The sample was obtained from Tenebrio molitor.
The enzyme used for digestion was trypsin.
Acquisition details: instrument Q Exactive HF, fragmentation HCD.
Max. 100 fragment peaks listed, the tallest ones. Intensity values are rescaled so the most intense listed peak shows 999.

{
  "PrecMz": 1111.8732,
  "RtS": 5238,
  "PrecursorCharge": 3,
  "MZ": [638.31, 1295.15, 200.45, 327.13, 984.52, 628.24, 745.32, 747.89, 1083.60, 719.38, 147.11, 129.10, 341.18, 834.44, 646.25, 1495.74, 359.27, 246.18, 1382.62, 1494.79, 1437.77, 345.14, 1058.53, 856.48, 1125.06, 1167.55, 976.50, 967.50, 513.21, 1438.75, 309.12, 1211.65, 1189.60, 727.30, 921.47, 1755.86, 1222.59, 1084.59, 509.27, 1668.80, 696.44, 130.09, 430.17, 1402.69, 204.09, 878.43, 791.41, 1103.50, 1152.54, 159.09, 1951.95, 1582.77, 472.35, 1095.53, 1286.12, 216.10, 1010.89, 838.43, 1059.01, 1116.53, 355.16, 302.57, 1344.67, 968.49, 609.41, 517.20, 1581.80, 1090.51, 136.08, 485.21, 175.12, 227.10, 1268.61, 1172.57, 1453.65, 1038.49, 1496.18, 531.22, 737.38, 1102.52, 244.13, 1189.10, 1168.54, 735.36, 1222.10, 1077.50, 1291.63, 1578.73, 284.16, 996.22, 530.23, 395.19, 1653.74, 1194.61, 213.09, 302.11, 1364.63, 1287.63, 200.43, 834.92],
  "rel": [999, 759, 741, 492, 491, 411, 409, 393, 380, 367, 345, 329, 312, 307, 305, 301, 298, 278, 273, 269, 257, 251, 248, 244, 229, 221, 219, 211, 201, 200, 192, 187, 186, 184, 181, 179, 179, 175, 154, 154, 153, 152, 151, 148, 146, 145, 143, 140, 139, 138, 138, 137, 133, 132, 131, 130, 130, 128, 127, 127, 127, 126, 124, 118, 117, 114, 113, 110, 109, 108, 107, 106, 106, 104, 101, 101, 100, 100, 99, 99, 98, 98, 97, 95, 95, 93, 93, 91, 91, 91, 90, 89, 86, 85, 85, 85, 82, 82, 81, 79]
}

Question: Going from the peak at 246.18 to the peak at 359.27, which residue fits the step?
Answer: That is a gap of 113.09, so it matches leucine or isoleucine (L/I) (residue mass 113.08).

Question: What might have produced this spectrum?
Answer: ESQWDVPDKPAEPVSSSGPEQVQC(+57.02)SHLLVK
Certainty: 99%

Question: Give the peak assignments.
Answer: 147.11 y1; 246.18 y2; 359.27 y3; 472.35 y4; 609.41 y5; 696.44 y6; 856.48 y7; 984.52 y8; 1083.60 y9; 1211.65 y10; 1437.77 y12; 719.38 y12++; 1494.79 y13; 747.89 y13++; 1581.80 y14; 791.41 y14++; 834.92 y15++; 1755.86 y16; 878.43 y16++; 976.50 y18++; 1125.06 y21++; 1189.10 y22++; 1295.15 y24++; 1344.67 y25++; 345.14 b3; 531.22 b4; 646.25 b5; 745.32 b6; 1382.62 b12; 1578.73 b14; 129.10 y1-H2O; 130.09 y1-NH3; 967.50 y8-NH3; 1194.61 y10-NH3; 1286.12 y24-H2O++; 327.13 b3-H2O; 513.21 b4-H2O; 628.24 b5-H2O; 727.30 b6-H2O; 1364.63 b12-H2O; 213.09 internal PD; 216.10 internal SQ; 227.10 internal EP; 244.13 internal DK; 284.16 internal PVS; 302.11 internal WD; 341.18 internal PDK; 355.16 internal PEQ; 395.19 internal PAEP; 430.17 internal QWD; 509.27 internal PDKPA; 517.20 internal SQWD; 638.31 internal PDKPAE; 159.09 imm W; 1189.60 y22++ isotope

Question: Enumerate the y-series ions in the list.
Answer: y1, y2, y3, y4, y5, y6, y7, y8, y9, y10, y12, y13, y14, y15, y16, y18, y21, y22, y24 and y25.